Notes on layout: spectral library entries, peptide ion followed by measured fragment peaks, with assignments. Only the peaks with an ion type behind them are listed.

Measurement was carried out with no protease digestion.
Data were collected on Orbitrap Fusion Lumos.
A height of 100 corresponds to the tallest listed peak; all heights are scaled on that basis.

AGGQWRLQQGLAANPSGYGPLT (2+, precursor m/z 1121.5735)
127.0860 3 int GP-CO
155.0805 5 int GP
183.1483 5 int PL-CO
211.1434 5 int PL
268.1649 10 int GPL
312.1911 4 y3-H2O
330.2011 18 y3
369.2117 5 y4-H2O
387.2220 17 y4
405.1739 3 int PSGY
431.2279 3 int YGPL
550.2863 4 y5
589.2986 2 y6-H2O
607.3066 7 y6
656.3242 4 b6
694.3342 3 y7
773.3772 2 y8-H2O
791.3911 63 y8
897.4645 11 b8
905.4339 10 y9
1025.5261 17 b9
1082.5492 4 b10
1113.0662 6 precursor-NH3++
1167.6300 7 a11
1195.6254 24 b11
1266.6632 29 b12
1309.7034 10 a13
1337.7035 28 b13
1423.7445 11 a14
1434.7253 6 b14-NH3
1451.7449 100 b14
1635.8420 4 b16
1636.8348 6 b16 13C
1855.9150 4 b18
Estimated confidence: 99%

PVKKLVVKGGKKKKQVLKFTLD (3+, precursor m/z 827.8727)
169.1329 1 a2
958.5988 2 y17++
1519.0430 1 b14
1859.2610 2 b17
1987.3579 3 b18
2029.2825 6 y18
2134.4155 5 b19
2157.3789 6 y19
2217.4619 1 b20-H2O
2235.4675 8 b20
2285.4729 10 y20
2348.5498 13 b21
2384.5378 1 y21
2481.5908 100 precursor
Estimated confidence: 99%

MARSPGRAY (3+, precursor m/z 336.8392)
104.0525 16 imm. M
112.0867 2 imm. R-NH3
136.0754 10 imm. Y
182.0802 12 y1
228.1445 6 int AR
253.1175 4 y2
282.1498 7 y5++
291.6465 3 b6-H2O++
292.1382 6 b6-NH3++
311.1796 3 int PGR
315.1765 4 int ARS
359.1847 3 b3
403.7153 7 y7++
466.2384 18 y4
563.2929 21 y5
650.3243 25 y6
877.4595 100 y8
Estimated confidence: 99%

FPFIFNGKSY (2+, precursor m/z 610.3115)
120.0804 53 imm. F
136.0752 10 imm. Y
182.0804 16 y1
186.1229 11 int GK
217.1327 53 a2
233.1639 14 int FI-CO
245.1273 66 b2
251.1018 5 y2-H2O
261.1582 7 int FI
262.1171 4 int FN
269.1118 21 y2
300.1650 7 int NGK
319.1392 3 int FNG
358.2112 17 int PFI
375.2018 2 int IFN
387.1988 3 int NGKS
392.1949 31 b3
397.2071 3 y3
408.2256 3 int FIF
454.2281 10 y4
477.2841 15 a4
505.2779 22 b4
510.7670 3 b9-H2O++
519.7721 5 b9++
527.7683 3 y9-H2O++
568.2706 14 y5
624.3542 3 a5
652.3470 3 b5
697.3325 4 y6-H2O
715.3389 59 y6
823.4159 3 b7
828.4205 48 y7
951.5079 14 b8
957.4805 9 y8-H2O
975.4880 66 y8
1055.5223 3 y9-NH3
1072.5475 100 y9
1219.6063 40 precursor
Estimated confidence: 99%

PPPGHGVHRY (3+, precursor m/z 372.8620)
110.0710 19 imm. H
112.0867 6 imm. R-NH3
136.0754 10 imm. Y
182.0807 2 y1
316.1677 2 y5++
321.1544 8 y2-NH3
338.1806 21 y2
450.2549 2 int GVHR
458.2133 5 y3-NH3
458.2495 2 a5
475.2393 100 y3
486.2439 41 b5
515.2709 18 a6
543.2655 44 b6
574.3085 4 y4
614.3406 28 a7
631.3283 17 y5
642.3338 10 b7
917.4764 10 b9-H2O
1116.5627 31 precursor
Estimated confidence: 99%

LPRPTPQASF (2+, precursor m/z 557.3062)
120.0805 14 imm. F
131.0814 2 int AS-CO
159.0760 6 int AS
166.0859 28 y1
199.1070 2 int PT
226.1181 8 int PQ
235.1070 3 y2-H2O
253.1174 33 y2
297.1544 4 int PQA
306.1438 3 y3-H2O
322.6956 1 b6-H2O++
324.1541 3 y3
349.2325 1 b3-H2O
367.2439 8 b3
384.1851 2 int PQAS
422.2449 1 b8-H2O++
537.3488 4 a5
547.3328 4 b5-H2O
549.2637 7 y5
565.3438 35 b5
634.4012 5 a6
662.3955 3 b6
677.3705 16 int PRPTPQ
747.3610 1 y7
762.4603 33 a7
790.4547 100 b7
833.4973 38 a8
844.4625 8 b8-NH3
861.4913 91 b8
903.4642 2 y8
920.5298 7 a9
930.5120 11 b9-H2O
931.5037 7 b9-NH3
948.5232 35 b9
1000.5170 11 y9
1113.5969 3 precursor
Estimated confidence: 99%